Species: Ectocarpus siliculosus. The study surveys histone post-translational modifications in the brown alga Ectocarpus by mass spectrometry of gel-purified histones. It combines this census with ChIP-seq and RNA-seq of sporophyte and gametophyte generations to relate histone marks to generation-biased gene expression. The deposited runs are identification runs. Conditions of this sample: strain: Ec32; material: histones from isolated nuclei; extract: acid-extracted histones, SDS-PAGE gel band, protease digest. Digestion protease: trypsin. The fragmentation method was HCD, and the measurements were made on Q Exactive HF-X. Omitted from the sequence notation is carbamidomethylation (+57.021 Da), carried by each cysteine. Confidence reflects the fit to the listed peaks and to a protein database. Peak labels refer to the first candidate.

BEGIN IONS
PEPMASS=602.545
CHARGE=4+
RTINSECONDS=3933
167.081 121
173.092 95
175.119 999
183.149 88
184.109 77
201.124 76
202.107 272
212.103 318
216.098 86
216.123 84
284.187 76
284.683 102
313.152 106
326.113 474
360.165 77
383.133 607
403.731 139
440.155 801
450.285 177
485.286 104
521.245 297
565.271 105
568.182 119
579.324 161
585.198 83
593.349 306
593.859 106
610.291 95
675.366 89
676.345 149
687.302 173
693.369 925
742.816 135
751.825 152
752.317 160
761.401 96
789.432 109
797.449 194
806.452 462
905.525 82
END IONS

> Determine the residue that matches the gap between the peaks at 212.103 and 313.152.
The residue mass of threonine (T) is 101.048, which matches the gap of 101.049.

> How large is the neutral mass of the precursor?
2406.151 Da, obtained as 4 × (m/z − 1.00728).

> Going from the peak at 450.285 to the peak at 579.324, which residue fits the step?
Between the peaks lies a gap of 129.039, matching glutamate (E), for which the residue mass is 129.043.

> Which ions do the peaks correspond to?
450.285,y3 +FRK
579.324,y4 +E
693.369,y5 +N
806.452,y6 +L
403.731,y6(2+)
905.525,y7 +V
675.366,y11(2+)
761.401,y13(2+) +TA
212.103,b2 +PN
313.152,b3 +T
687.302,b13(2+)
751.825,b14(2+) +E
676.345,y5-NH3
789.432,y6-NH3
742.816,b14-H2O(2+)
184.109,a2

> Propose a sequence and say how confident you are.
- PNTSFSN(deam)HTALSDEVLNEFRK, 0.90

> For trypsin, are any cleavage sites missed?
Total missed: 1 (after R20).